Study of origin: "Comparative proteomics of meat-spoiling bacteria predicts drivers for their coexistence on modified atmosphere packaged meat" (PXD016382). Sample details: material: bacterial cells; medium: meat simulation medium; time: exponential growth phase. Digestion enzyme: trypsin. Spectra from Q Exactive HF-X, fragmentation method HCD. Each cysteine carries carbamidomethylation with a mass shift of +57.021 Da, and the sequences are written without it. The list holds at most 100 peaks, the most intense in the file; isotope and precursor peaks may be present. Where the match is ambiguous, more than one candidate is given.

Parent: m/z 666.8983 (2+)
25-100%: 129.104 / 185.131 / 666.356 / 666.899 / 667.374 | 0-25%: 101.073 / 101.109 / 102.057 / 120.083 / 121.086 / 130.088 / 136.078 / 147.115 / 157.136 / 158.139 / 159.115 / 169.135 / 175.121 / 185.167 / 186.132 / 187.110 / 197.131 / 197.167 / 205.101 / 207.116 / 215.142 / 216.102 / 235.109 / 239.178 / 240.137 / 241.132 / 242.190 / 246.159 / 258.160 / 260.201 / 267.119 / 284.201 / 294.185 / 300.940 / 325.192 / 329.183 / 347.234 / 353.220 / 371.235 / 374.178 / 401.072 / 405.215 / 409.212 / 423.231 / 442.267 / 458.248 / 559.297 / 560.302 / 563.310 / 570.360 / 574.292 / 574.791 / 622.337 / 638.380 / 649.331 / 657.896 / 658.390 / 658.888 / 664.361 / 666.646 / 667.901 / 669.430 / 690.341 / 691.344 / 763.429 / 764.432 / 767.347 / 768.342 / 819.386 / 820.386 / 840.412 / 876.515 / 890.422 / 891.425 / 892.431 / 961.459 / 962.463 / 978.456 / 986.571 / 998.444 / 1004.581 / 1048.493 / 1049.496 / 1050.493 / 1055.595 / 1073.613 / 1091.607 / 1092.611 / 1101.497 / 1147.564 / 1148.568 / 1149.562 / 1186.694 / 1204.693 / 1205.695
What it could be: {"KLSQLVTSESLK": 0.99}
Modified residues: none
Calculated mass: 1331.7660 Da
Precursor error: +12.0 ppm
Intensity explained: 29%
Bonds covered: 10 of 11
Organism: Carnobacterium maltaromaticum
Neutral mass: 1331.782 Da
Annotated peaks:
666.899,precursor++
129.104,y1-H2O
1091.607,y10
147.115,y1
658.390,precursor-NH3++
1204.693,y11
763.429,y7
664.361,y6
876.515,y8
1092.611,y10 M+1
130.088,y1-NH3
657.896,precursor-H2O++
242.190,b2
347.234,y3
260.201,y2
101.073,Imm-Q
658.888,precursor-NH3++ M+1
1205.695,y11 M+1
563.310,y5
102.057,Imm-E
986.571,b9
1004.581,y9
101.109,a1
1186.694,b11
764.432,y7 M+1
1055.595,b10-H2O